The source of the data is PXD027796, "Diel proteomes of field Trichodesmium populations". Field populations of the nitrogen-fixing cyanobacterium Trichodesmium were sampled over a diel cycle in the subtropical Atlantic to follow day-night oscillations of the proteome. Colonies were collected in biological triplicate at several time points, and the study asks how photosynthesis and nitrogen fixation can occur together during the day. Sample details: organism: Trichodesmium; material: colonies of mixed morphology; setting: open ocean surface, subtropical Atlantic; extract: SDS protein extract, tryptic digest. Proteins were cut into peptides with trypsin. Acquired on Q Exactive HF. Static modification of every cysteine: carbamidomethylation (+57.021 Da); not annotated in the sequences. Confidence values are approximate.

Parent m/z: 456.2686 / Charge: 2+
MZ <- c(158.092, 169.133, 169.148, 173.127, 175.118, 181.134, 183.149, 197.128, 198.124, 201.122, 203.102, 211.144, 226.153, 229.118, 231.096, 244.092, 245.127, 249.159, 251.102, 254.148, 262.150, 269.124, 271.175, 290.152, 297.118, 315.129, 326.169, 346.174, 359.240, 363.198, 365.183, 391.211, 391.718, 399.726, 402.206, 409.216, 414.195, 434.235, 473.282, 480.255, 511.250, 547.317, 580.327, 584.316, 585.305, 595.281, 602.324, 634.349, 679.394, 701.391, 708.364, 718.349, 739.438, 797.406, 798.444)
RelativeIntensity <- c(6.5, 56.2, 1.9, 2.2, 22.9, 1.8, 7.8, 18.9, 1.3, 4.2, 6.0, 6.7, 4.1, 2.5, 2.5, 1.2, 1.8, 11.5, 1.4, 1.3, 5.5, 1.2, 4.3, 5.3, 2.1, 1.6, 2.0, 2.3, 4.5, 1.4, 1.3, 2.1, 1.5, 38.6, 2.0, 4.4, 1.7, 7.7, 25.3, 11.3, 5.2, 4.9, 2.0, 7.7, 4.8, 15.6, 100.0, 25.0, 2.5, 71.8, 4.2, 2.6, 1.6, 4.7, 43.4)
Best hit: IPVENAIR
Certainty: 0.60
Competing matches: IPVENALR, 0.40
Observed mass: 910.523 Da
Fragment matches (first sequence):
ion	m/z
y1-NH3	158.09
PV-CO internal	169.13
y1	175.12
a2	183.15
PV internal	197.13
VE-CO internal	201.12
b2	211.14
VE internal	229.12
EN internal	244.09
y2-NH3	271.18
ENA-H2O internal	297.12
ENA internal	315.13
PVE internal	326.17
y3	359.24
y7-NH3^2+	391.21
y7^2+	399.73
VENA internal	414.20
y4	473.28
PVENA internal	511.25
y5-H2O	584.32
y5	602.32
y6	701.39
y7	798.44